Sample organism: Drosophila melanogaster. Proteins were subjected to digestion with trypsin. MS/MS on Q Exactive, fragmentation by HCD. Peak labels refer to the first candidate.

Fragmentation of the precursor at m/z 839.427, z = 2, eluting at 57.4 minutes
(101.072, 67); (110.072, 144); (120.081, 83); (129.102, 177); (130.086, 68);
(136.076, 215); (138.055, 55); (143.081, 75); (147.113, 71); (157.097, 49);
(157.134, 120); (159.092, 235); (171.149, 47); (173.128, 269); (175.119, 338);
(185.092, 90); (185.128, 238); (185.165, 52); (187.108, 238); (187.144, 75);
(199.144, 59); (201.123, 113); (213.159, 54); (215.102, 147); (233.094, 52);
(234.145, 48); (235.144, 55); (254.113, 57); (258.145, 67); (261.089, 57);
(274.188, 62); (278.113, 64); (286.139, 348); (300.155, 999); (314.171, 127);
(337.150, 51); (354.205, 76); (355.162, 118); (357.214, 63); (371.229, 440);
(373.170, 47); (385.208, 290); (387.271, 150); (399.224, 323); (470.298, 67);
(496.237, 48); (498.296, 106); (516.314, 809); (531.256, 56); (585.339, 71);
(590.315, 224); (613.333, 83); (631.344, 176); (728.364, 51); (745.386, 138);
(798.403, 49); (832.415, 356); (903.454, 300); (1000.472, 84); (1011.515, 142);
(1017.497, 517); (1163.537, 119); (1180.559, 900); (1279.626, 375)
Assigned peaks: 136.076: Y immonium | 157.134: a(2) | 171.149: internal-VV-CO | 175.119: y(1) | 185.128: b(2) | 185.165: internal-LV-CO | 187.108: internal-DV-CO | 199.144: internal-VV | 213.159: internal-LV | 215.102: internal-DV | 274.188: y(2) | 278.113: internal-YN | 286.139: internal-ADV | 300.155: b(3) | 314.171: internal-DVV | 371.229: a(4) | 385.208: internal-ADVV | 387.271: y(3) | 399.224: b(4) | 470.298: a(5) | 498.296: b(5) | 516.314: y(4) | 613.333: y(5)-H2O | 631.344: y(5) | 728.364: y(6)-NH3 | 745.386: y(6) | 832.415: y(7) | 903.454: y(8) | 1000.472: y(9)-NH3 | 1017.497: y(9) | 1163.537: y(10)-NH3 | 1180.559: y(10) | 1279.626: y(11)
First choice: IADVVYNASNN(deam)ELVR [98%]
Modified residues: deamidation on N11 | Formula: C72H116N20O26 | Bonds covered: 13 of 14 | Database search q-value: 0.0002 | Species: Drosophila melanogaster | Neutral mass: 1676.839 Da | Stretches of unproven order: I1-A2